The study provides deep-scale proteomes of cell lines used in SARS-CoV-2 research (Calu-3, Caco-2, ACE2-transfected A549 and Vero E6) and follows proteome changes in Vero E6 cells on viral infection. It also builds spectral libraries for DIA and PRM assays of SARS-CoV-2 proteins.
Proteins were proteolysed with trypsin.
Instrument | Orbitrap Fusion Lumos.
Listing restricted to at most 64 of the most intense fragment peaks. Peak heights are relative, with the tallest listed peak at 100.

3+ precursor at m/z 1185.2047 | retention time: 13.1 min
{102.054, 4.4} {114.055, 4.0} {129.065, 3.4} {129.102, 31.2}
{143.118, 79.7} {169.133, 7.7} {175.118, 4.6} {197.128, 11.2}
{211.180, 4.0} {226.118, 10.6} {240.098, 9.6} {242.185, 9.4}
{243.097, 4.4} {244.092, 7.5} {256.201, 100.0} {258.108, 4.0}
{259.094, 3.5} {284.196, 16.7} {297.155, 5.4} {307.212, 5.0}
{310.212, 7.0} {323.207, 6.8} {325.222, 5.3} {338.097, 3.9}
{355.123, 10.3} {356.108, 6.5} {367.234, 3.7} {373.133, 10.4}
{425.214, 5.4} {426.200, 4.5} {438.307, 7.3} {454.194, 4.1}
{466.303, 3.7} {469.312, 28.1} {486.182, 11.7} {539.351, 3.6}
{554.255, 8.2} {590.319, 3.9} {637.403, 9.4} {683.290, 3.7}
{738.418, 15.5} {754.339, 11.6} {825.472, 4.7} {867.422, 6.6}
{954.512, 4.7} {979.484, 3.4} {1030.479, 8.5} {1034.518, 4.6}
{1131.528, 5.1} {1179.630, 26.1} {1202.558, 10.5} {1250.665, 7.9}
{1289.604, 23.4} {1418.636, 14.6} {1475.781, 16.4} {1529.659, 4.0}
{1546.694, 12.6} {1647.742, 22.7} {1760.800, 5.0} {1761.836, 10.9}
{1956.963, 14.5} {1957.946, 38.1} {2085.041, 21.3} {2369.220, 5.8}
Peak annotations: 469.312 y4+, 637.403 y6+ +PA, 825.472 y8+ +ST, 954.512 y9+ +E, 1179.630 y11+ +PQ, 590.319 y11++, 1250.665 y12+ +A, 1475.781 y14+ +PQ, 867.422 y16++ +EE, 114.055 b1+ +(ac)-A, 243.097 b2+ +E, 486.182 b4+ +QD, 129.102 y1-H2O+, 1647.742 y29-NH3++, 102.054 immonium E
Sequence: (ac)-AEQDVENDLLDYDEEEEPQAPQESTPAPPKK - probable, 90%
PTMs: acetylation on the N-terminus; Molecular formula: C151H229N37O62; Calculated monoisotopic mass: 3552.5904 Da; Precursor error: +0.5 ppm; Backbone bonds with an ion: 11 of 30; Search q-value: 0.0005; Neutral mass: 3552.592 Da